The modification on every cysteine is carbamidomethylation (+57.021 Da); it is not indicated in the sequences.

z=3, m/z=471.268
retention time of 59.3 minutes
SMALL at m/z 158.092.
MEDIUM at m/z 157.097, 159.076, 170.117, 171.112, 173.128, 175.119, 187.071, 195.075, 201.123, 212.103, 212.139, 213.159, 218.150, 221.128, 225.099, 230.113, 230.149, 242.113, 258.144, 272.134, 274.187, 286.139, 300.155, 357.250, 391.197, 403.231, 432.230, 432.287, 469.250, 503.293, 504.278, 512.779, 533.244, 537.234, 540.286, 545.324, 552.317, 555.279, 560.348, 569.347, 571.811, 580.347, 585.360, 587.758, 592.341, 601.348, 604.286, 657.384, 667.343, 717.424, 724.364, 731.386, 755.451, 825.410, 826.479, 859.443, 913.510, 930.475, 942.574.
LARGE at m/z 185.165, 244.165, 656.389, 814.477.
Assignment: LGVTQSAVSHTLAK - near certain
Modifications: none
Elemental formula: C61H106N18O20
Theoretical neutral mass: 1410.7831 Da
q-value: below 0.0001
Source protein: Transcriptional regulator, LysR family (SPO0588, Q5LVV7)
Peak assignments: y_9 (913.510); b_2 (171.112); y_7 (755.451); y_5-NH3 (552.317); y_8 (826.479); y_10-NH3²⁺ (512.779); y_2-NH3 (201.123); y_2 (218.150); y_4 (432.287); y_11²⁺ (571.811); y_5 (569.347)
Probably co-isolated: LVGTTKPTIQSIR [z=3] - y_1 (175.119); b_2 (213.159); y_4 (503.293); y_6 (717.424); y_7 (814.477); y_8 (942.574)

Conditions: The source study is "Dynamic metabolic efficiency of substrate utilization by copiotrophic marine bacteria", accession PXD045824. Species listed for the study: Alteromonas macleodii and Ruegeria pomeroyi DSS-3. The sample: strain: DSS-3; material: cells; medium: acetate. Cleavage enzyme: trypsin. Data were collected on Orbitrap Fusion.